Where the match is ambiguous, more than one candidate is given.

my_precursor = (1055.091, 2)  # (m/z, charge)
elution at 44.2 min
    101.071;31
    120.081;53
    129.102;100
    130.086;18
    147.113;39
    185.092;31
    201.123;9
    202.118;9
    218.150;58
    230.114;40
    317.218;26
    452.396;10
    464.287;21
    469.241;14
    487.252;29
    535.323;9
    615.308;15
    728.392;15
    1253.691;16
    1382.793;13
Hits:
1. [+57.0215]-ATKEQLKTVLGNFSAFVAK, 70%
Labelled peaks:
101.071,a1
120.081,Imm-F
129.102,y1-H2O
130.086,y1-NH3
147.113,y1
201.123,y2-NH3
202.118,a2
218.150,y2
230.114,b2
317.218,y3
464.287,y4
469.241,b4-H2O
487.252,b4
535.323,y5
615.308,b5
728.392,b6
1253.691,y12

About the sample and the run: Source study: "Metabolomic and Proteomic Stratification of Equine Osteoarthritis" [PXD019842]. Source organism: Equus caballus. The sample: material: synovial fluid; extract: native (no depletion). Protease for the digest: trypsin. Instrument = Q Exactive.